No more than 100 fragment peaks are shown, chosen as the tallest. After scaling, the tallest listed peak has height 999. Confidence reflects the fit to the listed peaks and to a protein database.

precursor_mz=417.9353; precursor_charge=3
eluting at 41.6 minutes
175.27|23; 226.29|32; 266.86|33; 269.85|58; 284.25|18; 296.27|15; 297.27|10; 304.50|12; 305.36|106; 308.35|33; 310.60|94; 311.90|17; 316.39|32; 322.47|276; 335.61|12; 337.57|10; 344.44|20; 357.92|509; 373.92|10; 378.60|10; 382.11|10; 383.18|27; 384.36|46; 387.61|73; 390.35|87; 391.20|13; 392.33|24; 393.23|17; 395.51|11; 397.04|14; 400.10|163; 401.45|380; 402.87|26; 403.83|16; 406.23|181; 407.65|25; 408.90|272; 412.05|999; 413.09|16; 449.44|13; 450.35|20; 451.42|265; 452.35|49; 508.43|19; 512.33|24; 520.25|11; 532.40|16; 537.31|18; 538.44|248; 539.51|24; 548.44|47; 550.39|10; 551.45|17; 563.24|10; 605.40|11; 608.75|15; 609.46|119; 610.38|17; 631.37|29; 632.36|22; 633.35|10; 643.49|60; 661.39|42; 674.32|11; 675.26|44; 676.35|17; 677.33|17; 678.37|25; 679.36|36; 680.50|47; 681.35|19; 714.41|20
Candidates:
  [+304.2071]-LGAPASK[+304.2071] | leaning
Fragment annotation:
- p-H2O+++, 412.05
- b5++, 357.92
- b6++, 401.45
- b4++, 322.47
- y6-H2O++, 408.90
- y1, 451.42
- y2, 538.44
- y3, 609.46
- y3++, 305.36
- a1, 390.35
- b4, 643.49
- y1 isotope, 452.35
- y2 isotope, 539.51
- b5, 714.41
- y3 isotope, 610.38

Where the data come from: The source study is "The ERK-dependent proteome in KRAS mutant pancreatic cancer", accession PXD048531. Origin (species): Homo sapiens. Experimental condition: material: cultured cells; health: pancreatic ductal adenocarcinoma (KRAS mutant); extract: total peptides (global proteome); multiplexed conditions: SCH772984 1 uM vs vehicle (DMSO), 1 h and 24 h; fraction: 15. Digestion enzyme: trypsin. The instrument in this experiment was Orbitrap Fusion Lumos; ions were fragmented by CID. Fragment masses are of low resolution, good to about 0.5 m/z.